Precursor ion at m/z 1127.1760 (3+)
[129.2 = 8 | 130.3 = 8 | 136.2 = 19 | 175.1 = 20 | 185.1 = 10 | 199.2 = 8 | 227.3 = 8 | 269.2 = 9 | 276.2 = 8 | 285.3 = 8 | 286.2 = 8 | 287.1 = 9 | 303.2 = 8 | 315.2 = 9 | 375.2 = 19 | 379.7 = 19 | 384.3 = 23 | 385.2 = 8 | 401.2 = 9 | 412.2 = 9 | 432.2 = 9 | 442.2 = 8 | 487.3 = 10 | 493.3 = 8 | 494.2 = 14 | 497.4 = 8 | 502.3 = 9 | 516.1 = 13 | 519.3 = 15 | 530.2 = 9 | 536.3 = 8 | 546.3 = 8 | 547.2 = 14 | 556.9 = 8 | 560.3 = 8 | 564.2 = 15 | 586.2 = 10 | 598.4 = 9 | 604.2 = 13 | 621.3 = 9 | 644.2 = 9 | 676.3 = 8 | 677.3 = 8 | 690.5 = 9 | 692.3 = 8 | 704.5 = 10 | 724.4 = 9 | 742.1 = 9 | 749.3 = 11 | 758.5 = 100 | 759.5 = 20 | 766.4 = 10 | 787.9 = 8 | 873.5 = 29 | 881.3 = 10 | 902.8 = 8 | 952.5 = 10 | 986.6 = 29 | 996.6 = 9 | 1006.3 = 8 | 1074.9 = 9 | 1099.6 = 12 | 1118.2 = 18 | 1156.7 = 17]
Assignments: y1 (175.1), y2 (276.2), y3 (375.2), y4 (560.3), y6 (758.5), y6++ (379.7), y7 (873.5), y8 (986.6), y9 (1099.6), y10 (1156.7), b4 (287.1), b5 (401.2), b6 (564.2), b7 (621.3), a6 (536.3), b9-NH3 or y15++ (881.3), Imm-Y (136.2), y6 13C (759.5)
Leading candidate: GGDGNYGYNAATEEYGNMIDMGILDPTK(cam)VTR
ID confidence: favoured, 70%

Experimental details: The sample was obtained from Salmonella phage SPN3US. Conditions of this sample: material: cells; medium: M9CA medium with glucose. Digestion: trypsin. Instrument used: Orbitrap Fusion Lumos. Fragments were measured at unit resolution, so match them within 0.5 m/z.